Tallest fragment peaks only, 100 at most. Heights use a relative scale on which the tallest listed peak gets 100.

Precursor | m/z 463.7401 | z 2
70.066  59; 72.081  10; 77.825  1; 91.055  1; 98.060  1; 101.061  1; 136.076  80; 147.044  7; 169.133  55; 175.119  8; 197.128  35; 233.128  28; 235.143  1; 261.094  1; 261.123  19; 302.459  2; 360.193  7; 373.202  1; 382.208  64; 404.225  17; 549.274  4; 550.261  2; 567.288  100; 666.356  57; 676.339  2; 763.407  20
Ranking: {"YPVYTQR": "99%"}
Monoisotopic mass: 925.4658 Da
Error: -0.1 ppm
Intensity explained: 97%
Bond coverage: 5 of 6
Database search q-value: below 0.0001
Observed mass: 925.466 Da
Order taken from the database: T5-Q6
Peak annotations: 70.066 -> imm(P); 72.081 -> imm(V); 136.076 -> imm(Y); 169.133 -> internal-PV-28; 175.119 -> y(1); 197.128 -> internal-PV; 233.128 -> a(2); 261.123 -> b(2); 360.193 -> b(3); 373.202 -> y(6)-18(2+); 382.208 -> y(6)(2+); 404.225 -> y(3); 549.274 -> y(4)-18; 550.261 -> y(4)-17; 567.288 -> y(4); 666.356 -> y(5); 763.407 -> y(6)

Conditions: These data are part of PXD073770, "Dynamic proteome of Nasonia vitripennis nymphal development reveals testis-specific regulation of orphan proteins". The material is from Nasonia vitripennis. Proteomic profiling of heads, legs and testes of Nasonia vitripennis males across four successive pupal stages (white, red-eyed white, bicolor, black nymph), with a focus on testis differentiation. Each tissue and stage was sampled as three independent pools of 64 wasps. Proteins were digested with trypsin. The instrument was Q Exactive HF.